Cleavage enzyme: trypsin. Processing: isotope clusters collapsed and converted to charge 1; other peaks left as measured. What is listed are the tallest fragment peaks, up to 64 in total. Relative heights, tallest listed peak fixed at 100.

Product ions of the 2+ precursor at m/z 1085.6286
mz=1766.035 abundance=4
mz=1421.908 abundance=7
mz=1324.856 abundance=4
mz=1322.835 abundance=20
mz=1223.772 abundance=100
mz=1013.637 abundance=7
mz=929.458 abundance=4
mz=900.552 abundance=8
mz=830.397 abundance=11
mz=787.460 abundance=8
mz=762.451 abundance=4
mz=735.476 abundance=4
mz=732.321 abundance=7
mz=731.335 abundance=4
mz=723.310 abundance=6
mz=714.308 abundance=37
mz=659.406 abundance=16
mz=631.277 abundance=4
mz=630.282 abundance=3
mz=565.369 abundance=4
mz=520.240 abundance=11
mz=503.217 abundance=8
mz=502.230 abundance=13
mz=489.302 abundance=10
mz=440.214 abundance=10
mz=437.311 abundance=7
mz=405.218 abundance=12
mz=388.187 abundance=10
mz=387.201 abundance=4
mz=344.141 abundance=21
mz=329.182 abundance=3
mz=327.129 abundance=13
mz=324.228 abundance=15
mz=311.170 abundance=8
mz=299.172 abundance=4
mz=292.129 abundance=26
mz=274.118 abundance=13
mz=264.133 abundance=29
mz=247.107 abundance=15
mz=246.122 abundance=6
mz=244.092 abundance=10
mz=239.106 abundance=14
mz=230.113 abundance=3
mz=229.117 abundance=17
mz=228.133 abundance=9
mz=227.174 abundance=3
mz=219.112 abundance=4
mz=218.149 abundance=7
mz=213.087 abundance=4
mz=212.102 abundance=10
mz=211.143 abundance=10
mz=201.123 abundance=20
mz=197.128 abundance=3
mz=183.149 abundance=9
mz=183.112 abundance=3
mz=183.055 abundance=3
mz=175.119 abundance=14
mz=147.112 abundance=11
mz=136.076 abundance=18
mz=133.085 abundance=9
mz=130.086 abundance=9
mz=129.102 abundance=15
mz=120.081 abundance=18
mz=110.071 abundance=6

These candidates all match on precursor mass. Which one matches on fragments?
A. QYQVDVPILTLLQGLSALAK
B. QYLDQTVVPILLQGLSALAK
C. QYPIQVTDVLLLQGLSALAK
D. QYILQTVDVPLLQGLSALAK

The answer is QYLDQTVVPILLQGLSALAK, option B. Match counts for b and y ions: 9 for A, 14 for B, 8 for C and 10 for D.

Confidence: 99%
Assigned peaks: 129.102 -> y1-18, 130.086 -> y1-17, 136.076 -> Y immonium, 147.112 -> y1, 183.149 -> int. PI-28, 197.128 -> int. VP, 201.123 -> y2-17, 211.143 -> int. PI, 212.102 -> int. QT-18, 218.149 -> y2, 227.174 -> int. IL, 229.117 -> int. LD, 230.113 -> int. QT, 244.092 -> int. DQ, 264.133 -> a2, 274.118 -> b2-18, 292.129 -> b2, 299.172 -> int. LQG, 311.170 -> int. QTV-18, 324.228 -> int. PIL, 329.182 -> int. QTV, 387.201 -> b3-18, 388.187 -> b3-17, 405.218 -> b3, 437.311 -> int. PILL, 489.302 -> y5, 502.230 -> b4-18, 503.217 -> b4-17, 520.240 -> b4, 565.369 -> int. PILLQ, 630.282 -> b5-18, 631.277 -> b5-17, 659.406 -> y7, 731.335 -> b6-18, 732.321 -> b6-17, 787.460 -> y8, 830.397 -> b7-18, 900.552 -> y9, 929.458 -> b8-18, 1013.637 -> y10, 1223.772 -> y12, 1322.835 -> y13, 1421.908 -> y14, 1766.035 -> y17